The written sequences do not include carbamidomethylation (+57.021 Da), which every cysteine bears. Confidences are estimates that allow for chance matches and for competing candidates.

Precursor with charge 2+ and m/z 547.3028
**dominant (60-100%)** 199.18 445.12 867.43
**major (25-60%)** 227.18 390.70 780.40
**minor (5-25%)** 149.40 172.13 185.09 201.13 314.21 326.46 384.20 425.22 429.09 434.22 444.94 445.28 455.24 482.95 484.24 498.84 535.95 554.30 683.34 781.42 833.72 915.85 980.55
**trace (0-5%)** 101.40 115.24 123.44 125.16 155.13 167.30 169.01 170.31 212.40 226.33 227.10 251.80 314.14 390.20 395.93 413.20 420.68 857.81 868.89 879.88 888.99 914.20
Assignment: LLSPEVANDK(+8), probability 99%
Mods: a heavy SILAC label on K10
Error: +0.4 ppm
Bonds covered: 6 of 9
Source protein: Spermidine/putrescine-binding periplasmic protein (potD, P0AFK9)
Species: Escherichia coli
Order not fixed by the main ion series: A7-D9
Fragment assignments: 155.13 [y1] | 185.09 [internal-SP] | 199.18 [a2] | 201.13 [internal-LS] | 227.18 [b2] | 314.14 [internal-SPE] | 314.21 [b3] | 390.70 [y7 2+] | 413.20 [internal-SPEV] | 425.22 [y8-H2O 2+] | 434.22 [y8 2+] | 455.24 [y4] | 554.30 [y5] | 683.34 [y6] | 780.40 [y7] | 867.43 [y8]

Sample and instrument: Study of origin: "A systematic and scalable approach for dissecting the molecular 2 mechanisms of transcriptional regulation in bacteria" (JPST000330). organism=Escherichia coli. SILAC-labelled E. coli lysates were enriched for proteins binding immobilised promoter DNA versus scrambled DNA, digested and analysed by LC-MS/MS on an LTQ Orbitrap Elite. The protein sample was treated with trypsin for digestion. The spectra come from LTQ Orbitrap Elite, and fragmentation was by HCD.